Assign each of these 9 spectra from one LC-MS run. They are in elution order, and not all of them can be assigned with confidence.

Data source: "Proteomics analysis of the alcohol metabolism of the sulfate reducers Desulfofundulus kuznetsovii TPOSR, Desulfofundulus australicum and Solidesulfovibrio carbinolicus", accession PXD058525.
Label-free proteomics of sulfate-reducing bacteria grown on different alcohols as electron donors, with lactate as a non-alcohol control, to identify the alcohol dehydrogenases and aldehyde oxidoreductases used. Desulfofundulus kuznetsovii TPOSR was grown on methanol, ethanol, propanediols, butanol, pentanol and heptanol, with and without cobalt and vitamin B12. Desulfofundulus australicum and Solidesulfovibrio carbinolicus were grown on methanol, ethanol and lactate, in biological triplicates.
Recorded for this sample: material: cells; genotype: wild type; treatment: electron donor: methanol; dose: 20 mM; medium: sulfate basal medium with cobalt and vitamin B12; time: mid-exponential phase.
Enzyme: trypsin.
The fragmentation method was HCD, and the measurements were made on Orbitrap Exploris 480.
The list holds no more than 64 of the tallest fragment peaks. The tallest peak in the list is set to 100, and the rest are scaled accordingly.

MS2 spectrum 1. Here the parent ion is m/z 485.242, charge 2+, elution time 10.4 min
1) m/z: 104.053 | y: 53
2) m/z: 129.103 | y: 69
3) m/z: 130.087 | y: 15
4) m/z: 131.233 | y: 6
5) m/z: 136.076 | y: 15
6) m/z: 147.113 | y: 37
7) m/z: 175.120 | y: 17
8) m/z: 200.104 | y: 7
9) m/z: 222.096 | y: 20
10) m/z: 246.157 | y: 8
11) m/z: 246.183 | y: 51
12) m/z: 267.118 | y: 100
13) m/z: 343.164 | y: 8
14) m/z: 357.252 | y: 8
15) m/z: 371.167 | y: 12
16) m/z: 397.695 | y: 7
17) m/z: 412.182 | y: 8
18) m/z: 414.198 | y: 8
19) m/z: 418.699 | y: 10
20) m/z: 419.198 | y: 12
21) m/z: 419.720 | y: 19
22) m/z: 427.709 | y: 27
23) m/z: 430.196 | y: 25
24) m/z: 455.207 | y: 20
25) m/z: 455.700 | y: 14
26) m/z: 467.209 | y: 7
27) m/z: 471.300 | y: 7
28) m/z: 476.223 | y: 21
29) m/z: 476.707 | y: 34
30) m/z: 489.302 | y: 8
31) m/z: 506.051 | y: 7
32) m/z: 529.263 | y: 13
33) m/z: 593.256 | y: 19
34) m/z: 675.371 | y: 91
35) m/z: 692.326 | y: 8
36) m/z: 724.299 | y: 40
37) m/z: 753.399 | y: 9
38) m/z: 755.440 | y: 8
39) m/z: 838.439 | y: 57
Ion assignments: y1 (147.11); y2 (246.18); y4 (489.30); y6 (675.37); y7 (838.44); y7(2+) (419.72); b6 (724.30); b7(2+) (412.18); y1-H2O (129.10); y1-NH3 (130.09); y4-H2O (471.30); a2 (267.12); internal-GEKD (430.20); M immonium (104.05); Y immonium (136.08)
Peptide: MYGEKDVK (prob. 98%)
PTMs: none; Elemental formula: C42H68N10O14S; Intensity explained: 66%; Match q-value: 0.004; Measured neutral mass: 968.469 Da

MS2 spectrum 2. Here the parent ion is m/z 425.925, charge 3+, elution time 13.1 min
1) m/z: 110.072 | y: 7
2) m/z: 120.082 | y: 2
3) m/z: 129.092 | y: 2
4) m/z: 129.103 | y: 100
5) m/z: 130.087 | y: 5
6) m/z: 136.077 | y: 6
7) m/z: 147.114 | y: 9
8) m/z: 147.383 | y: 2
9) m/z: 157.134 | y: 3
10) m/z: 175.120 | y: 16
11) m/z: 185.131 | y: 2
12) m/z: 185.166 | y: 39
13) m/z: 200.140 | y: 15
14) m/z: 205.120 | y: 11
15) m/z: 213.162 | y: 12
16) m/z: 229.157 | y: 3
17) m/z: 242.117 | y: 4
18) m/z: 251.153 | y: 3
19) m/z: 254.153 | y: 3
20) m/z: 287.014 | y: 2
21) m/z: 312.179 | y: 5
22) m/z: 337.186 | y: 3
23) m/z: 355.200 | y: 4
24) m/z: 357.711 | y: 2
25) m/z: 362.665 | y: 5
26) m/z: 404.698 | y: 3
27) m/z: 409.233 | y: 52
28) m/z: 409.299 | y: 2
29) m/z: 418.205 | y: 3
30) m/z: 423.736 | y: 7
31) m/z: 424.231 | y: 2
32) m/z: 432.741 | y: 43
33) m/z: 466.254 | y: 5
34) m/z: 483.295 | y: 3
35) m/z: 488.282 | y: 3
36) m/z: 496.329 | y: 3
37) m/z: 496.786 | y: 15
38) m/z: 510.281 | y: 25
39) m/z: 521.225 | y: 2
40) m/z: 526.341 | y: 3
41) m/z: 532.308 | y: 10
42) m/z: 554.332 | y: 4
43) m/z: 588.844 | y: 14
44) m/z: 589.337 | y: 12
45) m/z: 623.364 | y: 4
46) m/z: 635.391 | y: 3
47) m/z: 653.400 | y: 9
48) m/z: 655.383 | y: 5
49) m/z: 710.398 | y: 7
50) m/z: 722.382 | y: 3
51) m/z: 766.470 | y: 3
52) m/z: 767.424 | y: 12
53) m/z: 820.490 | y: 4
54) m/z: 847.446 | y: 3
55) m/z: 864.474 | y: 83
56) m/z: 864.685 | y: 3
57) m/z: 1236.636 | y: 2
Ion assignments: y1 (175.12); y2 (312.18); y3 (409.23); y3(2+) (205.12); y4 (510.28); y5 (623.36); y6 (710.40); y7 (767.42); y8 (864.47); y8(2+) (432.74); y9(2+) (496.79); y10(2+) (532.31); y11(2+) (588.84); b2 (213.16); b7 (653.40); y8-NH3 (847.45); y8-H2O(2+) (423.74); y8-NH3(2+) (424.23); b7-H2O (635.39); a2 (185.17); internal-LA-CO (157.13); internal-LA (185.13); internal-AK (200.14); internal-PGS (242.12); internal-PGSI (355.20); H immonium (110.07)
Peptide: VLAKPGSITPHR (prob. 99%)
PTMs: none; Elemental formula: C57H98N18O15; Intensity explained: 66%; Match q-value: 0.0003; Measured neutral mass: 1274.753 Da

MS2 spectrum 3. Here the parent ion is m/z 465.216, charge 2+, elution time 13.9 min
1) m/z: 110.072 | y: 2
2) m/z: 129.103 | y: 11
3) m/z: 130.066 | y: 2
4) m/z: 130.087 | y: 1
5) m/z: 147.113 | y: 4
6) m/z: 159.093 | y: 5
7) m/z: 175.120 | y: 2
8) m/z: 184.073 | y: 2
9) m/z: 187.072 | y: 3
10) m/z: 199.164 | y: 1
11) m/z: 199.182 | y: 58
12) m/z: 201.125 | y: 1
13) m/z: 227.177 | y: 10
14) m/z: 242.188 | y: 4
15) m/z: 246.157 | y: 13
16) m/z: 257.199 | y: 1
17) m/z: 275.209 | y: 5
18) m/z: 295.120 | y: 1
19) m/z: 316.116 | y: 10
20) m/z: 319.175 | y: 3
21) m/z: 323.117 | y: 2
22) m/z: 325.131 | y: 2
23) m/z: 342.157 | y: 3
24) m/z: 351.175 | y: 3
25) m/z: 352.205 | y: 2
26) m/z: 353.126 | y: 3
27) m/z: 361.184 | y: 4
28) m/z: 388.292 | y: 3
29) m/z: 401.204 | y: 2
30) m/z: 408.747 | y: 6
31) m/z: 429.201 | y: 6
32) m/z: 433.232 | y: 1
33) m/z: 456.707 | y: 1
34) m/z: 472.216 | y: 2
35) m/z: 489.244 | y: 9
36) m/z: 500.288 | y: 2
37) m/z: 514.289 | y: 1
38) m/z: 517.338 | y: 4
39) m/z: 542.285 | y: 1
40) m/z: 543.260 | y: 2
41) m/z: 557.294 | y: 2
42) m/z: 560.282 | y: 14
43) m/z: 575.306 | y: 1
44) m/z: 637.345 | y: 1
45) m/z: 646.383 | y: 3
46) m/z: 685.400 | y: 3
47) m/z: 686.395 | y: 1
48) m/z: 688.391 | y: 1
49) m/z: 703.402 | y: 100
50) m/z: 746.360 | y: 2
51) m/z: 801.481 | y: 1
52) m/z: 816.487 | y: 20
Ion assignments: y1 (175.12); y2 (246.16); y3 (361.18); y4 (489.24); y5 (560.28); y6 (746.36); b3 (184.07); y4-NH3 (472.22); y5-NH3 (543.26); parent-NH3(2+) (456.71); W immonium (159.09)
Peptide: GS(-h2o)GWAQDAR (prob. 85%); alternatively something else (prob. 15%)
PTMs: dehydration on S2; Elemental formula: C39H56N14O13; Intensity explained: 16%; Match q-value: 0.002; Measured neutral mass: 928.417 Da

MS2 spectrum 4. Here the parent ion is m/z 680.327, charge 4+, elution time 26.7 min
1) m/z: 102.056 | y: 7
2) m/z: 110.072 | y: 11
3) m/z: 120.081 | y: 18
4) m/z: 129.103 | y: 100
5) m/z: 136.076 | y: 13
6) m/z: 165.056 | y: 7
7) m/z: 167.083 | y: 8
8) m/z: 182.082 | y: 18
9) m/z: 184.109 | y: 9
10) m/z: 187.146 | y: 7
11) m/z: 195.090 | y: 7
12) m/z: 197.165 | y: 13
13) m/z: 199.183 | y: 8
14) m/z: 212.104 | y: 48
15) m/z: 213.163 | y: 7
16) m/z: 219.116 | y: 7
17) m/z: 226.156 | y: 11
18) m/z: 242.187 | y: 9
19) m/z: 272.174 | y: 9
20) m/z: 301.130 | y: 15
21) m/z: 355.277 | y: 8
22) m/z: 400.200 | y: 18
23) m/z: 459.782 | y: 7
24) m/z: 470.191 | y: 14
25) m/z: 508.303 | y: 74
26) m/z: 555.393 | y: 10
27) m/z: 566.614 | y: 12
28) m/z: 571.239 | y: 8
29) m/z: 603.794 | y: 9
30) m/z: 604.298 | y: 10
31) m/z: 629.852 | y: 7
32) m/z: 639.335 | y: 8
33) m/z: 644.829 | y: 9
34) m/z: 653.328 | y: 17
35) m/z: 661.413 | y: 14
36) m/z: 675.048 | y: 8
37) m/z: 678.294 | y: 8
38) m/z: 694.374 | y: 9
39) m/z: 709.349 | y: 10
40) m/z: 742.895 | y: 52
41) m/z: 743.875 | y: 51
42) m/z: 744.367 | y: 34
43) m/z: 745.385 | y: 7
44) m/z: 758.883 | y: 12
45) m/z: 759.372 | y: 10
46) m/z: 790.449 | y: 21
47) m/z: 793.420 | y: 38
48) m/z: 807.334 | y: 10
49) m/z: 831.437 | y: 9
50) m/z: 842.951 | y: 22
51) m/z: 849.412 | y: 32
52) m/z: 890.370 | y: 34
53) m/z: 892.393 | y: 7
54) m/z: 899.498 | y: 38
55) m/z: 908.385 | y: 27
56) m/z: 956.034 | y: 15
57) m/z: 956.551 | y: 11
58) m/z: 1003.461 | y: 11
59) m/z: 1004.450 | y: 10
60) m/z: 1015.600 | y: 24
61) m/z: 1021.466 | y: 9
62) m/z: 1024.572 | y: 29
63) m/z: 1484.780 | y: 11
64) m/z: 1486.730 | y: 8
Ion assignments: y1 (182.08); y6 (694.37); y7 (831.44); y13 (1486.73); y13(2+) (743.88); y15(2+) (849.41); y15(3+) (566.61); y16(3+) (604.30); b2 (301.13); b3 (400.20); b5 (678.29); b6 (807.33); b7 (908.39); b8 (1021.47); b7-H2O (890.37); b8-H2O (1003.46); b17-NH3(2+) (1004.45); E immonium (102.06); H immonium (110.07); Y immonium (136.08)
Peptide: YHVYDETIPNPTDENVHKGVEVY (prob. 90%)
PTMs: none; Elemental formula: C122H176N30O41; Intensity explained: 29%; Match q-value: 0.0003; Measured neutral mass: 2717.279 Da

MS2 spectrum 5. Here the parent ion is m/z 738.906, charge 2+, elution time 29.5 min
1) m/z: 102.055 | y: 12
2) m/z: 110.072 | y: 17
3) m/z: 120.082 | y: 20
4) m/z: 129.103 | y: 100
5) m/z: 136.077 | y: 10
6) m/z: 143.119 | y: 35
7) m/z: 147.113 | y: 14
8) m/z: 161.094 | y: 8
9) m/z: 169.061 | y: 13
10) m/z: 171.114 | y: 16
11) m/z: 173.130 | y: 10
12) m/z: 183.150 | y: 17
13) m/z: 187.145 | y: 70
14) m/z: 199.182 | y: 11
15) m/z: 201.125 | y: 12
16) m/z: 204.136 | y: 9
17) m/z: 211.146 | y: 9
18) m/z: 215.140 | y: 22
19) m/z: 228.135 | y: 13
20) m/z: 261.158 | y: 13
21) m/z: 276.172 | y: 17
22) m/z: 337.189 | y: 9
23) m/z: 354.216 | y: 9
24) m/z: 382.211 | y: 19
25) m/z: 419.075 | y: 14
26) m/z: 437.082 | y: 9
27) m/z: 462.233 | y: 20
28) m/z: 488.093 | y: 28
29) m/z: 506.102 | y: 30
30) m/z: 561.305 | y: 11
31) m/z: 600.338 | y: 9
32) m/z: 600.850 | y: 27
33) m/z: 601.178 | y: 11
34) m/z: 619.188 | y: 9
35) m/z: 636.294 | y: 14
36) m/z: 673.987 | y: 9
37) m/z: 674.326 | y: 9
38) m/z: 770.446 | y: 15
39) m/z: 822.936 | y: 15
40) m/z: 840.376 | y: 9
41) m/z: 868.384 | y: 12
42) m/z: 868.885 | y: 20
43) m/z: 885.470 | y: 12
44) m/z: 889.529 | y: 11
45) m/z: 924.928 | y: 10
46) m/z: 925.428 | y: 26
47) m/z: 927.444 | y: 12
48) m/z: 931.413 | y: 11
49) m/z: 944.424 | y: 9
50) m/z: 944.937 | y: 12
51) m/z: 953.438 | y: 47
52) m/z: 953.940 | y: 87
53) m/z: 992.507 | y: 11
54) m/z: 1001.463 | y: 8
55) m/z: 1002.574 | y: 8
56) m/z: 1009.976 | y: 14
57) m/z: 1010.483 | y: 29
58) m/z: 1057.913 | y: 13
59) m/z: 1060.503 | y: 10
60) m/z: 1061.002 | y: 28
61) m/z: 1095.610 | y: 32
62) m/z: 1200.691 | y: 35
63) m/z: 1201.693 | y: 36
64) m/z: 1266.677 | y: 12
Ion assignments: y1 (147.11); y6 (600.34); y8 (770.45); y9 (885.47); y11 (1095.61); y13 (1266.68); b2 (211.15); b4 (382.21); y1-H2O (129.10); y2-NH3 (201.13); b5-NH3 (462.23); a2 (183.15); a4 (354.22); E immonium (102.06)
Peptide: PLGNPIDGLGPVEAK (prob. 80%); alternatively something else (prob. 20%)
Measured neutral mass: 1475.797 Da

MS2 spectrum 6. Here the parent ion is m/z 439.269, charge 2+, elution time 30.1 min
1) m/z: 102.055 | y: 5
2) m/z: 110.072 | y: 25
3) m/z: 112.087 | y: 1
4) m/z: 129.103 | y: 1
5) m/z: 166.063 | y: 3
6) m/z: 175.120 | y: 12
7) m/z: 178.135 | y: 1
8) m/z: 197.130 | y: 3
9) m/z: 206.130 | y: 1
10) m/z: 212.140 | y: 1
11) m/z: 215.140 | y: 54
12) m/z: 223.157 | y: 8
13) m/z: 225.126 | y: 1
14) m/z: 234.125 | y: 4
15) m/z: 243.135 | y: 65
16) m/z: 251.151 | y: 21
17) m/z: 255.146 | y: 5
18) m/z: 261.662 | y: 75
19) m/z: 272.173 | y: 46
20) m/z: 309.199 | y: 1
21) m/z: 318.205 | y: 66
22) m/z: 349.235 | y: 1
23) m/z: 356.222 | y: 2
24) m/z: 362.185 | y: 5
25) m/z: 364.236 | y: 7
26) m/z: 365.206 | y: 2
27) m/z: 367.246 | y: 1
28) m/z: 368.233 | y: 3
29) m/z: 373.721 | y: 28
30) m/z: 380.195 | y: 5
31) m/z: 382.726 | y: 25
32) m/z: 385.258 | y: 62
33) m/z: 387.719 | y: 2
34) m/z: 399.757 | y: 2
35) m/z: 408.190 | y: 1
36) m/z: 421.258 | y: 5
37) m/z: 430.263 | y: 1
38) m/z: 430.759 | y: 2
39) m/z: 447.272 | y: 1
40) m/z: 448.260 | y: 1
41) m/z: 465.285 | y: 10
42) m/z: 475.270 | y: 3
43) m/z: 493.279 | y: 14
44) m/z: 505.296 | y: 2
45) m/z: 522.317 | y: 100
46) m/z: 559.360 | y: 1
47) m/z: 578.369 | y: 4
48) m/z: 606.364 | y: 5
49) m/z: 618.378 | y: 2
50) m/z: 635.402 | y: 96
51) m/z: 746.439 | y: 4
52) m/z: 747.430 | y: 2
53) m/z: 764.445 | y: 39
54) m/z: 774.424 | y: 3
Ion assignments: y1 (175.12); y2 (272.17); y3 (385.26); y4 (522.32); y4(2+) (261.66); y5 (635.40); y5(2+) (318.21); y6 (764.45); y6(2+) (382.73); b2 (243.14); b3 (356.22); b4 (493.28); b5 (606.36); y2-NH3 (255.15); y3-H2O (367.25); y3-NH3 (368.23); y4-NH3 (505.30); y5-NH3 (618.38); y6-H2O (746.44); y6-H2O(2+) (373.72); b2-H2O (225.13); b4-H2O (475.27); a2 (215.14); a4 (465.29); a5 (578.37); parent-H2O(2+) (430.26); parent-NH3(2+) (430.76); internal-LH-CO (223.16); internal-LH (251.15); internal-ELH-H2O (362.19); internal-LHL (364.24); internal-ELH (380.20); E immonium (102.06); H immonium (110.07); R-NH3 immonium (112.09)
Peptide: LELHLPR (prob. 99%)
PTMs: none; Elemental formula: C40H68N12O10; Intensity explained: 96%; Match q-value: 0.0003; Measured neutral mass: 876.523 Da

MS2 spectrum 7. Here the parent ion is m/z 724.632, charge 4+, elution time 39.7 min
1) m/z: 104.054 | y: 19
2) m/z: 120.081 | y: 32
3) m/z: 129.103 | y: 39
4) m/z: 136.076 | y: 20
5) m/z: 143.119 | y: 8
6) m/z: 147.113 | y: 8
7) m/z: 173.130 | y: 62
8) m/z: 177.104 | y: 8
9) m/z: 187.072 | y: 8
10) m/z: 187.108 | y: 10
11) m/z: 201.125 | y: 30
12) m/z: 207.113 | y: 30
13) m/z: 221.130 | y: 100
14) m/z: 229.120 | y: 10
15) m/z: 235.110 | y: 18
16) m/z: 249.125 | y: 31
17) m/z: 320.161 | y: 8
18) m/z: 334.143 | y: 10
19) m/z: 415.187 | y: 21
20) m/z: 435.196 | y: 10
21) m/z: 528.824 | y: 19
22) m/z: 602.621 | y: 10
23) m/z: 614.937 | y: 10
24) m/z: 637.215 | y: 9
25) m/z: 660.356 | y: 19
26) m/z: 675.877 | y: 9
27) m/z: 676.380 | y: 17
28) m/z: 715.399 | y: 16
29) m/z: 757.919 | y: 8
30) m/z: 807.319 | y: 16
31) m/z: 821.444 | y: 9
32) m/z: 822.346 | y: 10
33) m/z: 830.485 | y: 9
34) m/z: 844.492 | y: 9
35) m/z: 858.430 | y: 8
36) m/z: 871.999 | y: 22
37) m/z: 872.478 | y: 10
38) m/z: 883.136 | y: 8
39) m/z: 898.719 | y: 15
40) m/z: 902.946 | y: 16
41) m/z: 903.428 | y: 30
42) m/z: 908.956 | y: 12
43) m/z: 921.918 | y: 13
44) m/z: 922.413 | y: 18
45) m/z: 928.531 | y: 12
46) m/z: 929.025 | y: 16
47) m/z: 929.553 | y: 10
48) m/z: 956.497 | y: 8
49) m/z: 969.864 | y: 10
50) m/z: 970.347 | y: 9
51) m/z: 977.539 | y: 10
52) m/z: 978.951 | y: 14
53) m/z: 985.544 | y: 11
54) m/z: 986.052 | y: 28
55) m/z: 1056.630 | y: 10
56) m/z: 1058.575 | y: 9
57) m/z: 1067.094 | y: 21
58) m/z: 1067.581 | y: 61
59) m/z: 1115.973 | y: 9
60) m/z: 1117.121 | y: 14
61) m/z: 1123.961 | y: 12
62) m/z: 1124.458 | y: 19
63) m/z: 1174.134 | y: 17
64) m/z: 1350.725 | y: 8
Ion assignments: y1 (147.11); y9 (1056.63); y9(2+) (528.82); y13(2+) (757.92); y15(2+) (872.00); y16(2+) (928.53); y17(2+) (986.05); y18(2+) (1067.58); y19(2+) (1117.12); y23(3+) (883.14); b2 (249.13); b3 (320.16); b4 (435.20); y1-H2O (129.10); y17-NH3(2+) (977.54); y18-H2O(2+) (1058.58); a2 (221.13); internal-FAD (334.14); internal-ADID (415.19); F immonium (120.08); Y immonium (136.08); y16(2+) M+1 (929.03)
Peptide: TFADIDVYDIN(deam)LNTKDPEKIIETVK (prob. 70%); alternatively TFADIDVYDINLN(deam)TKDPEKIIETVK (prob. 15%); alternatively something else (prob. 15%)
The peaks do not settle the modification site.
Measured neutral mass: 2894.499 Da

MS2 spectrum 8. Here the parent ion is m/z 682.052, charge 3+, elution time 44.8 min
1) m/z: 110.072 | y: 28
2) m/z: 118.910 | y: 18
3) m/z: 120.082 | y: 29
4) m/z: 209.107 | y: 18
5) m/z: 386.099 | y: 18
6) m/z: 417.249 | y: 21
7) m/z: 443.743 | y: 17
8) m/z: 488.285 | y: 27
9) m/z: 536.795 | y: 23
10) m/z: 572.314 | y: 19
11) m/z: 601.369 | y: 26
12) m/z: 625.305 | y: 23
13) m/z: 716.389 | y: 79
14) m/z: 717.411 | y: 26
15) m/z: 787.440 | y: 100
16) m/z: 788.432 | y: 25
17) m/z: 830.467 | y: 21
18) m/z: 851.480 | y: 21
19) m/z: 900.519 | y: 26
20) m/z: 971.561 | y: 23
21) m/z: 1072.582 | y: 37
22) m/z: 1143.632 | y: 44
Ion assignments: y3 (417.25); y4 (488.29); y5 (601.37); y6 (716.39); y7 (787.44); y8 (900.52); y9 (971.56); b11 (1072.58); b11(2+) (536.80); b12 (1143.63); b12(2+) (572.31); H immonium (110.07)
Peptide: APGLPHIESVAALADLALER picked at isotope +1 (prob. 90%)
PTMs: none; Elemental formula: C91H151N25O28; Intensity explained: 68%; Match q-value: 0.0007; Measured neutral mass: 2043.134 Da (M+1 peak)

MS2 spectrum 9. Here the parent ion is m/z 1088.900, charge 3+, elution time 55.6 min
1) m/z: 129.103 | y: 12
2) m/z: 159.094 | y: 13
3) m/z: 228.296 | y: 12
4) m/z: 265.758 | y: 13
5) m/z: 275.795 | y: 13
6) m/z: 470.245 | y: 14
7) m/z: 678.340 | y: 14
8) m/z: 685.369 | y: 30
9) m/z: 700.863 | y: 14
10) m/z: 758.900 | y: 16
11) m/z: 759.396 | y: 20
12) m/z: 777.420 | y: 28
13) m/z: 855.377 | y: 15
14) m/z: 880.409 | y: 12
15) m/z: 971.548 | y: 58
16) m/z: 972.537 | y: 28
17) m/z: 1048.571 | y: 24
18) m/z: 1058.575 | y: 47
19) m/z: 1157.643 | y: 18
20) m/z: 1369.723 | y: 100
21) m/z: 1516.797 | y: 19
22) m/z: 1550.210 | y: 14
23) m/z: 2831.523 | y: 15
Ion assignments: y9 (971.55); y10 (1058.58); y11 (1157.64); y13 (1369.72); y13(2+) (685.37); y14 (1516.80); y14(2+) (758.90); b6 (678.34); b7 (777.42); b10 (1048.57); b13-H2O(2+) (700.86); internal-PSWV (470.25); W immonium (159.09); y14(2+) M+1 (759.40)
Peptide: SDKLAYVSLAPSWVTEFPDVSPEAMIAALR picked at isotope +1 (prob. 90%)
PTMs: none; Elemental formula: C149H231N35O45S; Intensity explained: 75%; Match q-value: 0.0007; Measured neutral mass: 3263.678 Da (M+1 peak)